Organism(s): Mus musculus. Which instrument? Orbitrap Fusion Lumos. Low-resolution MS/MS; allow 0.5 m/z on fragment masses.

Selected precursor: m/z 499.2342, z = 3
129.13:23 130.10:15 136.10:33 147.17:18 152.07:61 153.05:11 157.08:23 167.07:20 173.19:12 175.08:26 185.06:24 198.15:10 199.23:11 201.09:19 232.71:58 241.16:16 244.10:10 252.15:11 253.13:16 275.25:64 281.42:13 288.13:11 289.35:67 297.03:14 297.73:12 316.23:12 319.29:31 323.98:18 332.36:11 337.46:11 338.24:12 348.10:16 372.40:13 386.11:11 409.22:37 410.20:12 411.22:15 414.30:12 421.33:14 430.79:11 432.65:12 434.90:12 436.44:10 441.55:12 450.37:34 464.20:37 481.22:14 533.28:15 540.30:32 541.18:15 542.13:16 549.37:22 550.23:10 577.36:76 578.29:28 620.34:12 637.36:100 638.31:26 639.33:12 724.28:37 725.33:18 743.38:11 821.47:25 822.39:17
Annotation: 175.08 = y1+, 409.22 = y3+, 540.30 = y4+, 637.36 = y5+, 319.29 = y5++, 724.28 = y6+, 821.47 = y7+, 411.22 = y7++, 198.15 = b3++, 157.08 = y1-H2O+, 620.34 = y5-NH3+, 464.20 = b4-H3PO4+, 232.71 = b4-H3PO4++, 577.36 = b5-H3PO4+, 289.35 = b5-H3PO4++, 410.20 = y3+ isotope, 541.18 = y4+ isotope, 578.29 = b5-H3PO4+ isotope, 638.31 = y5+ isotope, 725.33 = y6+ isotope, 822.39 = y7+ isotope
Proposed peptide: HRTS[Phospho]LPSPMFSR
P(correct): 85%
Close rivals: HRT[Phospho]SLPSPMFSR (15%)
The peaks do not settle the modification site.
Chemical formula: C61H99N20O20PS | Mass error: +0.3 ppm | Bonds covered: 7 of 11 | Taxon: Mus musculus | Neutral mass: 1494.681 Da